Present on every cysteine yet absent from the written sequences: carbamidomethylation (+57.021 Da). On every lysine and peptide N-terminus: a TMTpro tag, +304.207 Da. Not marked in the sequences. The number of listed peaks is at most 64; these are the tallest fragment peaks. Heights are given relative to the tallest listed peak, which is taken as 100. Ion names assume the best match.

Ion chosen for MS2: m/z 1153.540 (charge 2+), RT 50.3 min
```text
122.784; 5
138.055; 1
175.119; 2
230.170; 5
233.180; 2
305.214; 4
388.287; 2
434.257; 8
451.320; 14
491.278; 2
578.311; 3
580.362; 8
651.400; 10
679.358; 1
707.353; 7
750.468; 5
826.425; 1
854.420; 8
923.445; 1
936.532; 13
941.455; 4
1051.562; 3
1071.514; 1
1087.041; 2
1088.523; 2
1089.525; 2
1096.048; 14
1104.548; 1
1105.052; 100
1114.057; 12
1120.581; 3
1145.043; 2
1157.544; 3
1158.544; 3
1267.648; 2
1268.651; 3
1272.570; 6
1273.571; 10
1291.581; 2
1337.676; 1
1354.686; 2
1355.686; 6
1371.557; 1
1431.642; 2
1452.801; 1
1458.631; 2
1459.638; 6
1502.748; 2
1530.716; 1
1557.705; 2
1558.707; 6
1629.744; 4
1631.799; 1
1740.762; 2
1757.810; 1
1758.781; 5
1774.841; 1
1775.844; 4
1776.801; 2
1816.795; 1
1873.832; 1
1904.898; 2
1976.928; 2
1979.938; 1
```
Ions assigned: y(1) at 451.320, y(2) at 580.362, y(3) at 651.400, y(4) at 750.468, y(6) at 936.532, y(7) at 1051.562, b(1) at 434.257, b(2) at 491.278, b(3) at 578.311, b(4) at 707.353, b(5) at 854.420, b(6) at 941.455, b(7) at 1088.523, y(8)-98 at 1120.581, y(9)-98 at 1267.648, y(10)-98 at 1354.686, y(14)-98 at 1774.841, b(6)-18 at 923.445, b(8)-98 at 1157.544, b(9)-98 at 1272.570, b(11)-98 at 1458.631, b(12)-98 at 1557.705, a(4) at 679.358, a(5) at 826.425, p-98^2 at 1104.548, cleaved tag at 305.214, b(7) 13C at 1089.525, b(8)-98 13C at 1158.544, y(9)-98 13C at 1268.651
Candidate: EGSEFSFS[Phospho]DGEVAEK
P(correct): 0.99
Formula: C85[13C]14H151N18[15N]4O38P; Theoretical neutral mass: 2305.0648 Da; Intensity explained: 37%; Backbone bonds with an ion: 13 of 14; From protein: Serine/threonine-protein kinase RIO2 (RIOK2, Q9BVS4); Location: 330-344; Protein's organism: Homo sapiens; Measured neutral mass: 2305.065 Da; Order not shown by the fragments: G10-E11

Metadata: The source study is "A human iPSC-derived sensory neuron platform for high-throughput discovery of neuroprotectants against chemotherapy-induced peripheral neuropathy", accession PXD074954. Derived from Homo sapiens. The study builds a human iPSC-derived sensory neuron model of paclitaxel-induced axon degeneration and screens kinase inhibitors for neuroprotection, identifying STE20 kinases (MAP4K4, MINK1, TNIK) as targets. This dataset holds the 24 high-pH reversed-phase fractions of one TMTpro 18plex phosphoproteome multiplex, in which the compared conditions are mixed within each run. SDS lysis, reduction/alkylation, methanol/chloroform precipitation, Lys-C/trypsin digestion, Fe-NTA phosphopeptide enrichment, TMTpro 18plex labelling, high-pH reversed-phase fractionation into 24 fractions, LC-MS/MS on Orbitrap Ascend. The sample was digested using trypsin. Mass spectrometer Orbitrap Ascend, fragmentation HCD.